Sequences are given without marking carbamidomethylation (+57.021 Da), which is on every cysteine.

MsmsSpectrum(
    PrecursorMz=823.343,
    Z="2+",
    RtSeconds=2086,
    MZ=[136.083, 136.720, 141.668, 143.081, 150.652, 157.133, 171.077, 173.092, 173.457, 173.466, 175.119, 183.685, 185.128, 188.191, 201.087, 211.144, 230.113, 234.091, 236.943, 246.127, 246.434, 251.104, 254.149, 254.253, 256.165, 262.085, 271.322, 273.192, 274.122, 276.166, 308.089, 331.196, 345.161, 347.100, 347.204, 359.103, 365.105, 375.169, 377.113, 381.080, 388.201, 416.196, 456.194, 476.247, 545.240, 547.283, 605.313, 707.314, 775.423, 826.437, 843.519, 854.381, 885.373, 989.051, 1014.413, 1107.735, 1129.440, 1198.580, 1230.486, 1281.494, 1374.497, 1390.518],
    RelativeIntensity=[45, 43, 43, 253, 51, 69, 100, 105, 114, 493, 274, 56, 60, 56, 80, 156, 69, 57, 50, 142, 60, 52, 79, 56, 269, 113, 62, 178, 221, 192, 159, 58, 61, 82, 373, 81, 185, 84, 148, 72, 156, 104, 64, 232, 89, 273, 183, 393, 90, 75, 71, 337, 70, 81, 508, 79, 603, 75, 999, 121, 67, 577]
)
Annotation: 143.081 b_2; 157.133 internal AL-CO; 173.092 internal AT; 175.119 y_1; 185.128 internal AL; 201.087 internal AE; 234.091 internal CT-CO; 246.127 internal LC-CO; 256.165 b_3; 262.085 internal CT; 274.122 internal LC; 276.166 y_2; 345.161 internal ALC; 347.204 y_3; 359.103 internal CTD-H2O; 375.169 internal LCT; 377.113 internal CTD; 388.201 a_4; 416.196 b_4; 476.247 y_4; 547.283 y_5; 707.314 y_6; 854.381 y_7; 1014.413 y_8; 1129.440 y_9; 1230.486 y_10; 1390.518 y_11
Proposed sequence: AALCTDCFCAEATR
Probability: 0.99
Chemical formula: C65H104N20O24S3
Matched intensity: 67%
Cleavages seen: 12 of 13
Precursor neutral mass: 1644.671 Da
Stretches of unproven order: none

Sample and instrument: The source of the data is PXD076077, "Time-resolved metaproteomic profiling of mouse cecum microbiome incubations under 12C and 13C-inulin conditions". enzyme=trypsin. Measured on Orbitrap Fusion (HCD).